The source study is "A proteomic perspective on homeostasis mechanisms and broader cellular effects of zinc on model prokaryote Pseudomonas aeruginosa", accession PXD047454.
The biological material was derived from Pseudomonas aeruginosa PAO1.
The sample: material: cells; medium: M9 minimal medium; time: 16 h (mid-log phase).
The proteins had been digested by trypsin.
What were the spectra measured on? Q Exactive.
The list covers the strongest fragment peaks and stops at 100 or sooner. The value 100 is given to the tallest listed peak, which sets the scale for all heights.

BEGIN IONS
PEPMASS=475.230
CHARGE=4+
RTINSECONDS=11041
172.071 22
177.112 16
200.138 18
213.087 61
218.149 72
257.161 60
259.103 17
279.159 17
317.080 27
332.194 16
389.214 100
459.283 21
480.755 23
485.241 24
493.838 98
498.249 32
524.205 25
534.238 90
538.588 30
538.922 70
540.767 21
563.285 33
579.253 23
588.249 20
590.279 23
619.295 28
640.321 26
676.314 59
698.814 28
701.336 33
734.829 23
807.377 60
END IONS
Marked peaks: y2 at 218.15, y3 at 332.19, y4 at 389.21, y11(2+) at 588.25, y13(2+) at 701.34, y15(2+) at 807.38, b3 at 172.07, y2-H2O at 200.14, y11-H2O(2+) at 579.25, internal-SGN at 259.10
Possible sequences:
1. GGGIPDLIAIYQDASGNAK with a calcium ion in place of two protons (+37.947 Da); the site is not settled (0.40)
Neutral mass: 1896.891 Da